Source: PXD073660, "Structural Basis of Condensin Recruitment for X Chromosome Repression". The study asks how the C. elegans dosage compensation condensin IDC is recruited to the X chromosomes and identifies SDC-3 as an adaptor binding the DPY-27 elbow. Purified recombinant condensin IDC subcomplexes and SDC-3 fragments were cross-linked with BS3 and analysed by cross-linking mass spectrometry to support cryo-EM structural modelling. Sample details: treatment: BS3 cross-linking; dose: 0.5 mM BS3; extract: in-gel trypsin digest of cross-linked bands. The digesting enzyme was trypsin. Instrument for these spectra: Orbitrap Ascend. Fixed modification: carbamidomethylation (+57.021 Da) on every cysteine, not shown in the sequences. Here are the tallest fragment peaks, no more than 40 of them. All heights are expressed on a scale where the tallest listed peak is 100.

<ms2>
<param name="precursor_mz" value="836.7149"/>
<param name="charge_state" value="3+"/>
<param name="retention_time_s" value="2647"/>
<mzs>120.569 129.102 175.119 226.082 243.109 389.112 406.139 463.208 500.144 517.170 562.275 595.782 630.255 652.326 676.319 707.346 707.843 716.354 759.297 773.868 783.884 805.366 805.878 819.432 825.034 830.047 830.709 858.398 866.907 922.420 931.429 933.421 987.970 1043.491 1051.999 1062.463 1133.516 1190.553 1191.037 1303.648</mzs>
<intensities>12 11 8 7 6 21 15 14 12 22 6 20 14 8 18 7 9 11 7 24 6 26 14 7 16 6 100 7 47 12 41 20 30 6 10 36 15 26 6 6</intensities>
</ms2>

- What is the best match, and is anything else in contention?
  QNM(diox)QLEWDQLKEQENVCQR
Probability: 0.90

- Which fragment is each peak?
  175.119 = y1+; 226.082 = b2-NH3+; 243.109 = b2+; 389.112 = b3-NH3+; 406.139 = b3+; 463.208 = y3+; 517.170 = b4-NH3+; 562.275 = y4+; 595.782 = y9++; 630.255 = b5-NH3+; 652.326 = y10++; 676.319 = y5+; 707.346 = y11-H2O++; 707.843 = y11-NH3++; 716.354 = y11++; 759.297 = b6-NH3+; 773.868 = y12++; 805.366 = y6+; 830.709 = parent-H2O+++; 858.398 = y13-NH3++; 866.907 = y13++; 922.420 = y14-H2O++; 931.429 = y14++; 933.421 = y7+; 987.970 = y15++; 1043.491 = y16-NH3++; 1051.999 = y16++; 1062.463 = y8+; 1133.516 = y17++; 1190.553 = y9+; 1303.648 = y10+

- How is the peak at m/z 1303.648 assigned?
  The peak at m/z 1303.648 comes from y10+, that is, the last 10 residues (LKEQENVCQR), charge 1+.

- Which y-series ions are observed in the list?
  y1, y3, y4, y5, y6, y7, y8, y9, y10, y11, y12, y13, y14, y15, y16 and y17.

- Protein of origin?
  Chromosome condensation protein dpy-27 (dpy-27, P48996), residues 449 to 467.